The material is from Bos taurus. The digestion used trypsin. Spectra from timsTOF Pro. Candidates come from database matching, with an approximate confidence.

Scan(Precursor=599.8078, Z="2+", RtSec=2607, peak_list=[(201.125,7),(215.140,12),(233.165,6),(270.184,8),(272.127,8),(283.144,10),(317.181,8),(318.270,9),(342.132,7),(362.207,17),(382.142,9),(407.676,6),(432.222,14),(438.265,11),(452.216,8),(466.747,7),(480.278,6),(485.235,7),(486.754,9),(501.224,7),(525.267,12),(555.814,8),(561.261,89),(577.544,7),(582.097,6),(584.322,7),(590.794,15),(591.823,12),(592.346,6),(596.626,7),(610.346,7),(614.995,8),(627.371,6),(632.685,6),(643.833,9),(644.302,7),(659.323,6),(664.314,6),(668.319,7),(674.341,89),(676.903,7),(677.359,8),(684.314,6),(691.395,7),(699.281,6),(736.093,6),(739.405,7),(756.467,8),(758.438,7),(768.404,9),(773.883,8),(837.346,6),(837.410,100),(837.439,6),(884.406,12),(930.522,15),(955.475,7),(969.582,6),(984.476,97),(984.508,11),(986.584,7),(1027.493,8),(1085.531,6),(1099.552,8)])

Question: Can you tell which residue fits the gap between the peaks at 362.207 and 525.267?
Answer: The residue matching the gap of 163.060 is tyrosine (Y), residue mass 163.063.

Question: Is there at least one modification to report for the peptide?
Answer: Nope.

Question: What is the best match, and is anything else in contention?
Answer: TLFYLEEQR [0.99]

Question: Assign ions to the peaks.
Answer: {"b2": 215.14, "y4-H2O 2+": 272.13, "b3": 362.21, "y3": 432.22, "b4": 525.27, "y4": 561.26, "parent-H2O 2+": 590.79, "y5": 674.34, "y6": 837.41, "y7": 984.48}

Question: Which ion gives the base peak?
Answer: m/z 837.410 corresponds to y6, i.e. the last 6 residues (YLEEQR), charge 1+.

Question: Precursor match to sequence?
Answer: Compared with the calculated m/z (599.8088), the error amounts to -1.6 ppm.

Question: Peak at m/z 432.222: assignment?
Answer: You are looking at y3 at m/z 432.222, which corresponds to the last 3 residues (EQR), charge 1+.